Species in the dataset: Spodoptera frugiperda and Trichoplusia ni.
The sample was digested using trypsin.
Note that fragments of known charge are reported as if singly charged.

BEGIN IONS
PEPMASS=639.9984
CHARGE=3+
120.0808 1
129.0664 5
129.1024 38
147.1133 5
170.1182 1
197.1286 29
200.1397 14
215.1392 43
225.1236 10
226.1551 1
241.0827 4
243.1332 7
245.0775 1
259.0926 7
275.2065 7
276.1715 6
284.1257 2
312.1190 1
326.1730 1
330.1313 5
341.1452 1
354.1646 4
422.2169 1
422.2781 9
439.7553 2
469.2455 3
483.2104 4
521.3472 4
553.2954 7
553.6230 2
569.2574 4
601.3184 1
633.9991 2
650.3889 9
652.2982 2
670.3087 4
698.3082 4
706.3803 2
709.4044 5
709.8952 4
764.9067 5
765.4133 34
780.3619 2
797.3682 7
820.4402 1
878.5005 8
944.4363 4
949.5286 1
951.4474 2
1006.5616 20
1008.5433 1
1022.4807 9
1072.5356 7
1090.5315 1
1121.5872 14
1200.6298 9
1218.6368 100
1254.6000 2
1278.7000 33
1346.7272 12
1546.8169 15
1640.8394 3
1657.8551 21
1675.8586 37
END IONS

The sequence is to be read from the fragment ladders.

With m/z 639.9984 and charge 3+, the precursor has a neutral mass of 1916.973 Da.

y ions, from the C-terminus, starting at water plus a proton (19.018):
y1 147.1133: +128.0955 = K
y2 275.2065: +128.0932 = K
y3 422.2781: +147.0716 = F
y4 521.3472: +99.0691 = V
y5 650.3889: +129.0417 = E
y6 765.4133: +115.0244 = D
y7 878.5005: +113.0872 = L/I
y8 949.5286: +71.0281 = A
y9 1006.5616: +57.0330 = G
y10 1121.5872: +115.0256 = possibly D
y11 1218.6368: +97.0496 = P
y12 1346.7272: +128.0904 = K
y14 1546.8169: +200.0897 = a gap consistent with A + E
y15 1675.8586: +129.0417 = E
The last y ion falls 242.12 short of MH+, which corresponds to a gap consistent with E + L/I, or K + N

From these steps alone: <gap 242.12>E<gap 200.0897>KP<gap 115.0256>GALDEVFKK. L is written for L/I.

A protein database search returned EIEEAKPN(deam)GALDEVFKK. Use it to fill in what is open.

242.12: EI, 242.127 by calculation
200.0897: EA, 200.080 by calculation
115.0256: N(deam), 115.027 by calculation
Calculated mass 1916.973 Da; observed 1916.973 Da.

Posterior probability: 0.99
Annotation: 120.0808 is imm(F) | 129.0664 is internal-GA | 129.1024 is y1-H2O | 147.1133 is y1 | 200.1397 is internal-AK | 215.1392 is a2 | 225.1236 is b2-H2O | 226.1551 is internal-KP | 241.0827 is internal-EE-H2O | 243.1332 is b2 | 245.0775 is internal-DE | 259.0926 is internal-EE | 275.2065 is y2 | 276.1715 is internal-FK | 312.1190 is internal-EEA-H2O | 330.1313 is internal-EEA | 341.1452 is internal-PN(deam)GA | 354.1646 is b3-H2O | 422.2781 is y3 | 439.7553 is y7++ | 483.2104 is b4-H2O | 521.3472 is y4 | 569.2574 is internal-PN(deam)GALD | 601.3184 is y11-NH3++ | 633.9991 is p-H2O+++ | 650.3889 is y5 | 764.9067 is y14-H2O++ | 765.4133 is y6 | 878.5005 is y7 | 949.5286 is y8 | 951.4474 is b9-H2O | 1006.5616 is y9 | 1022.4807 is b10-H2O | 1121.5872 is y10 | 1200.6298 is y11-H2O | 1218.6368 is y11 | 1346.7272 is y12 | 1546.8169 is y14 | 1657.8551 is y15-H2O | 1675.8586 is y15